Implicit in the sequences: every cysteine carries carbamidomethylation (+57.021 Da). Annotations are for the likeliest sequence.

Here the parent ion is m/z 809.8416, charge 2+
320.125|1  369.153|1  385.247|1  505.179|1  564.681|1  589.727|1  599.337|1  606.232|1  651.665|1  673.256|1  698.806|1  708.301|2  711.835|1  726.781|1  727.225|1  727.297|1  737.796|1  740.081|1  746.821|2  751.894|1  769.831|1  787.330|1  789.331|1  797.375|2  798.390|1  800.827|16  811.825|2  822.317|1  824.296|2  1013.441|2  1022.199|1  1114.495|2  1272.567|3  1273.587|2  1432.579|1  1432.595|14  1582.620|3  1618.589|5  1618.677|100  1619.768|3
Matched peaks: y6 (797.375), y8 +TD (1013.441), y9 +T (1114.495), y11 +GT (1272.567), y12 +C (1432.595), b4 (505.179), b5 +T (606.232), precursor-H2O²⁺ (800.827), precursor (1618.677)
ID: WCGTTTDYDTDRK
Chance of being right: 90%
Other candidates: n/a
Mods: only the fixed ones
Mass error: -2.6 ppm
Matched intensity: 75%
Backbone bonds with an ion: 5 of 12
Observed mass: 1617.669 Da
Residues whose order the peaks leave open: G3-T4, T6-D7, Y8-K13

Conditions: Proteolysis was carried out with trypsin. Mass spectrometer used: timsTOF Pro.